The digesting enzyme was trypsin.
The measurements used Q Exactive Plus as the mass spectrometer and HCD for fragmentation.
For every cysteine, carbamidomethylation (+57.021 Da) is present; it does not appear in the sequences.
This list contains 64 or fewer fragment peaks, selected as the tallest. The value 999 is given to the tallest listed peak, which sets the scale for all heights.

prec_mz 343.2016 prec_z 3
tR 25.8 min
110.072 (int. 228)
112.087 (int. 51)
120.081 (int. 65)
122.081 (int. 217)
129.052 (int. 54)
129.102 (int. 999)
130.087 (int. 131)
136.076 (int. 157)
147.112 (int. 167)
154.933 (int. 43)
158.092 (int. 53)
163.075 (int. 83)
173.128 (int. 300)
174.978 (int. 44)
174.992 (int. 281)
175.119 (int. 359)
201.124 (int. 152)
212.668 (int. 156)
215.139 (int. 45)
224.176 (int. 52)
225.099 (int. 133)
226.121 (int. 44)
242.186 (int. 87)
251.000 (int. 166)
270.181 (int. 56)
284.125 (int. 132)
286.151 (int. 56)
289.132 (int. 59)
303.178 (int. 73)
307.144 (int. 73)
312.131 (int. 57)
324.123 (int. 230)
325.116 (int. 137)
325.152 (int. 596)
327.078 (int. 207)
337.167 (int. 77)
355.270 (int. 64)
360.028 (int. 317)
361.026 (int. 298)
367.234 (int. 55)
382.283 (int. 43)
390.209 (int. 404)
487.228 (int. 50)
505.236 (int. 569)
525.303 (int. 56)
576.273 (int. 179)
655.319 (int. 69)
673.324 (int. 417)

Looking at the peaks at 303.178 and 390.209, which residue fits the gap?
It works out to 87.031, which fits serine (S) (residue mass 87.032).

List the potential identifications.
IKLPADSQR
Confidence: 98%

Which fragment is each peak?
175.119 y1
303.178 y2
390.209 y3
505.236 y4
576.273 y5
673.324 y6
337.167 y6++
242.186 b2
355.270 b3
158.092 y1-NH3
286.151 y2-NH3
487.228 y4-H2O
655.319 y6-H2O
224.176 b2-H2O
284.125 int. PAD
112.087 R-NH3 immonium

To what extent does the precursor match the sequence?
Error in ppm: +0.8 (calculated m/z 343.2013).

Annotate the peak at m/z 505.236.
The ion observed at m/z 505.236 is y4. It represents the last 4 residues (DSQR), charge 1+.

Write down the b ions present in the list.
b2 and b3.